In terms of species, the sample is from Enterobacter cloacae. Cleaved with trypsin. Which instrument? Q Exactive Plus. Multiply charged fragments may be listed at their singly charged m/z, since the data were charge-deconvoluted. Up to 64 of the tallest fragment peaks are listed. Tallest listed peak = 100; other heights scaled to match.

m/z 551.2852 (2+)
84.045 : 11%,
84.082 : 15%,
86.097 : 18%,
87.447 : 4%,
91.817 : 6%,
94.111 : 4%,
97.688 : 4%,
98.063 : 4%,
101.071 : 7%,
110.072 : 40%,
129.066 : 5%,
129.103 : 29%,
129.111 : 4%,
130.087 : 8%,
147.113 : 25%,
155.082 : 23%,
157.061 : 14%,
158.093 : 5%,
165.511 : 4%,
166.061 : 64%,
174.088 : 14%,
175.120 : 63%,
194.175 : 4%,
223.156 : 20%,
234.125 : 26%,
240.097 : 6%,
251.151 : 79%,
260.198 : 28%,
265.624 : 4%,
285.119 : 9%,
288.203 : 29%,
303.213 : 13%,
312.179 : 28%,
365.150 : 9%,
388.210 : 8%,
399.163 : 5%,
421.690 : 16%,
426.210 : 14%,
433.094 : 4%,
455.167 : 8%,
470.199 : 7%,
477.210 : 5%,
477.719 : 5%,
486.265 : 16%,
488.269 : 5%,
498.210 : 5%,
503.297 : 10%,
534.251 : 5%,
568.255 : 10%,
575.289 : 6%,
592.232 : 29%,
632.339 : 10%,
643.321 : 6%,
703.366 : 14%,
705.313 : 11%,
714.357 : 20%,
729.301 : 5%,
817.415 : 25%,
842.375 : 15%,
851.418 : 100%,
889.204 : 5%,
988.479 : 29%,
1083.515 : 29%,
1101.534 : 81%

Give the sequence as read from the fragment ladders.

The 2+ precursor ion, m/z 551.2852, has neutral mass 1100.556 Da.

Reading from the C-terminal end, the y series starts at water plus a proton (19.018):
y1 147.113: +128.095 = K
y2 260.198: +113.085 = L/I
y? 643.321: +383.123 = an unassigned stretch
y? 714.357: +71.036 = A
y? 851.418: +137.061 = H
y? 988.479: +137.061 = H
Last y ion to MH+: 113.08 = L/I

b series, read from the N-terminus, beginning at a proton (1.007):
b2 251.151: +250.144 = a gap that could be H + L/I
b3 388.210: +137.059 = H
b? 842.375: +454.165 = an unassigned stretch
From: last b ion; to: whole peptide (MH+ - H2O); difference: 241.18 = a gap that could be K + L/I

These singly charged ions give only part of the sequence: LHHA[383.123]LK. L stands for leucine or isoleucine, which have the same mass.

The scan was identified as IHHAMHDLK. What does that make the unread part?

- MHD: calculated 383.126, observed 383.123
Its calculated mass is 1100.555 Da, and the precursor gives 1100.556.

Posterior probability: 99%
Annotated peaks: y1 147.113, y2 260.198, y5 643.321, y6 714.357, y7 851.418, y7^2 426.210, y8 988.479, b2 251.151, b3 388.210, b7 842.375, b7^2 421.690, y1-18 129.103, y1-17 130.087, a2 223.156, imm. K-17 84.082, imm. L/I 86.097, imm. H 110.072